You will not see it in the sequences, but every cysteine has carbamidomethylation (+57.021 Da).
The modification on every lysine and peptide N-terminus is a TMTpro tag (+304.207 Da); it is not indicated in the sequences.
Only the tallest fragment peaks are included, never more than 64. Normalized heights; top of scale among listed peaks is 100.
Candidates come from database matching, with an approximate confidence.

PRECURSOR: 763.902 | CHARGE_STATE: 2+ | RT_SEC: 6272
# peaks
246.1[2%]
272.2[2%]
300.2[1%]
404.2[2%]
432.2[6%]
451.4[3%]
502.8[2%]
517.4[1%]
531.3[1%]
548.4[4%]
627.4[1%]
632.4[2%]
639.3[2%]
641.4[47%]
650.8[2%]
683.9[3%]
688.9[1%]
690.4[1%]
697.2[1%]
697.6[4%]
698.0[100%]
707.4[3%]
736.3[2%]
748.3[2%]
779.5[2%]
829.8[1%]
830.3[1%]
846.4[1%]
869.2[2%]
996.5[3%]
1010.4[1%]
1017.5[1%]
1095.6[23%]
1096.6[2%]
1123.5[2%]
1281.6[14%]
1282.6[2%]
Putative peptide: VLDFGCVWIN
Reliability: confident
Modified residues: only the fixed ones
Matched intensity: 21%
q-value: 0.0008
Precursor neutral mass: 1525.789 Da
Order not fixed by the main ion series: V1-C6, I9-N10
Annotated peaks: 432.2 y3, 531.3 y4, 996.5 b6, 1095.6 b7, 1281.6 b8, 1096.6 b7 13C, 1282.6 b8 13C

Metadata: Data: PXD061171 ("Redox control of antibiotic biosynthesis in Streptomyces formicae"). In terms of species, the sample is from Streptomyces formicae. Sample details: material: whole-cell biomass; medium: SFM agar; time: 5 days growth. Enzymatic digestion was performed using trypsin. Data were collected with CID fragmentation on Orbitrap Eclipse. Fragment tolerance: 0.5 m/z.